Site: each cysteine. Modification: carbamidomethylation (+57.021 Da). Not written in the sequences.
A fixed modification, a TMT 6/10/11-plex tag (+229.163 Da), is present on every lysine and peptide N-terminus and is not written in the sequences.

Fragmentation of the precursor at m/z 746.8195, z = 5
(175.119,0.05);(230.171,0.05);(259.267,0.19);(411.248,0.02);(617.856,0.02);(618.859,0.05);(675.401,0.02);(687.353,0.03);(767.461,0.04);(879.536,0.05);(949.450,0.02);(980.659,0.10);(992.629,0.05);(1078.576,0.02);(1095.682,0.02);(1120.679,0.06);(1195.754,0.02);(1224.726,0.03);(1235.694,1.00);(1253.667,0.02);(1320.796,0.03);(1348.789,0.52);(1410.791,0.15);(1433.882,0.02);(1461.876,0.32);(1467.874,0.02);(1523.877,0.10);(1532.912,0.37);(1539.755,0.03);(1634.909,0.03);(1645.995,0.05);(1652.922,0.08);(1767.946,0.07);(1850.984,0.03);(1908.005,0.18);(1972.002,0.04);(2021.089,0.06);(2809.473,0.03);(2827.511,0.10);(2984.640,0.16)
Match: YKELQDIIAILGM[+15.9949]DELGEEDKLVVHR
Posterior probability: 99%
Other possibilities: none close
Mods: oxidation on M13; Molecular formula: C158[13C]12H280N37[15N]3O50S; Precursor error: -0.5 ppm; Matched intensity: 58%; Bonds covered: 17 of 25; Source protein: ATP synthase subunit beta (atpD, P37809); Protein positions: 377-402; Species: Bacillus subtilis
Peak identities: 175.119 = y1, 230.171 = cleaved tag, 411.248 = y3, 879.536 = b3, 980.659 = y6, 992.629 = b4, 1095.682 = y7, 1120.679 = b5, 1224.726 = y8, 1320.796 = a7, 1348.789 = b7, 1410.791 = y10, 1433.882 = a8, 1461.876 = b8, 1523.877 = y11, 1532.912 = b9, 1634.909 = y12-18, 1645.995 = b10, 1652.922 = y12, 1767.946 = y13, 1850.984 = y14-64, 1908.005 = y15-64, 1972.002 = y15, 2021.089 = y16-64

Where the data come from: Source organism: Bacillus subtilis PY79. Proteins were proteolysed with trypsin. Source instrument: Orbitrap Fusion.